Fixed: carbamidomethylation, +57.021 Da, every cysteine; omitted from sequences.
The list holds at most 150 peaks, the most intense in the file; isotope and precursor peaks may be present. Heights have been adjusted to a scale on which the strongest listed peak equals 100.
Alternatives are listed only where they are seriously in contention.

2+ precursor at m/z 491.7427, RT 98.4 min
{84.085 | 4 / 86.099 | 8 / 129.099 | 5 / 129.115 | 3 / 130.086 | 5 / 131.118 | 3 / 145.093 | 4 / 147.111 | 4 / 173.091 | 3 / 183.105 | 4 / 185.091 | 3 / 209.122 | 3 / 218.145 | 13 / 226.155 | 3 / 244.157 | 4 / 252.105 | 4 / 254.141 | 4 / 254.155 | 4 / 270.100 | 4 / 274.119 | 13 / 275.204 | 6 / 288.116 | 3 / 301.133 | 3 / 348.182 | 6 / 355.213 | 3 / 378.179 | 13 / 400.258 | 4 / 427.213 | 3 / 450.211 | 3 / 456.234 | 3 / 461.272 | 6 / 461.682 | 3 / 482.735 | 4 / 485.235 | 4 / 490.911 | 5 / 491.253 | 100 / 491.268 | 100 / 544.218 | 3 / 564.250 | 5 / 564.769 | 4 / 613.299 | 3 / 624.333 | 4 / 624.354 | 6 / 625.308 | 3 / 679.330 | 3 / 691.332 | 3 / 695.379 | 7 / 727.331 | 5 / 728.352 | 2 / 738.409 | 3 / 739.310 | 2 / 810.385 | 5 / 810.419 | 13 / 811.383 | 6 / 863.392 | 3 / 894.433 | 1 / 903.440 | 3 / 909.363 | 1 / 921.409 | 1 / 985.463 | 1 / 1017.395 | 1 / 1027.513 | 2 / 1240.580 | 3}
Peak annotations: 147.11 [y1], 348.18 [y3], 461.27 [y4], 624.33 [y5], 695.38 [y6], 810.39 [y7], 456.23 [y8++], 173.09 [b2], 288.12 [b3], 130.09 [y1-NH3], 894.43 [y8-NH3], 482.74 [precursor-H2O++], 86.10 [imm L/I]
Potential peptides:
1. ATDAYINSK [99%]
Mods: none
Calculated mass: 981.4767 Da
Explained intensity: 13%
Bond coverage: 7 of 8
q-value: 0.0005
Stretches of unproven order: N7-S8

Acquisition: The protein sample was treated with trypsin for digestion.